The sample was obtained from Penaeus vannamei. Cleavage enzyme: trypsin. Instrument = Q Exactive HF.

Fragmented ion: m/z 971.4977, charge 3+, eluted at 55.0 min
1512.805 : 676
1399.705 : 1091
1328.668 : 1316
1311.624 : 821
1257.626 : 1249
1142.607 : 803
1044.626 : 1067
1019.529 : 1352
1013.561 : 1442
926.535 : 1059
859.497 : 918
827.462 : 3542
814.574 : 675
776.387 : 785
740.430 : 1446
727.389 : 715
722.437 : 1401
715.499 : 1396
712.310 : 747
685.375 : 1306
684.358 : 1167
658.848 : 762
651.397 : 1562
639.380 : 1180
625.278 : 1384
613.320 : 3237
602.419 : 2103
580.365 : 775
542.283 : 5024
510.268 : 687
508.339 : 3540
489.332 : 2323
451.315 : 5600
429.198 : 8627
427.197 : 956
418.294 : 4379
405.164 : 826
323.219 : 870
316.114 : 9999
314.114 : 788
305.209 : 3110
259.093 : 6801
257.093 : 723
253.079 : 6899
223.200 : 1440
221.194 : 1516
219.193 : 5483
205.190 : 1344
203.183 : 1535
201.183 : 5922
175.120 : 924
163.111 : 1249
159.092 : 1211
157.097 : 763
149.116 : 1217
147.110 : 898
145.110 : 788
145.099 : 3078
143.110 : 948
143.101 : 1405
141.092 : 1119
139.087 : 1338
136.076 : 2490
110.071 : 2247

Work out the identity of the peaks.
451.32 [y1+ +K(+304.21)]; 580.37 [y2+ +E]; 651.40 [y3+ +A]; 722.44 [y4+ +A]; 859.50 [y5+ +H]; 1019.53 [y6+ +C(+57.02)]; 510.27 [y6++]; 776.39 [y11++]; 418.29 [b1+ +(+304.21)-I]; 489.33 [b2+ +A]; 602.42 [b3+ +I]; 715.50 [b4+ +L]; 814.57 [b5+ +V]; 1044.63 [b7+ +DD]; 110.07 [immonium H]

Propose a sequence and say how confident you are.
(+304.21)-IAILVDDMADTC(+57.02)GTIC(+57.02)HAAEK(+304.21)
Estimated confidence: confident
Could also be: none found

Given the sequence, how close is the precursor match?
Taking 971.4974 as the calculated m/z, the error equals +0.3 ppm.

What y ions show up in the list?
y1, y2, y3, y4, y5, y6 and y11.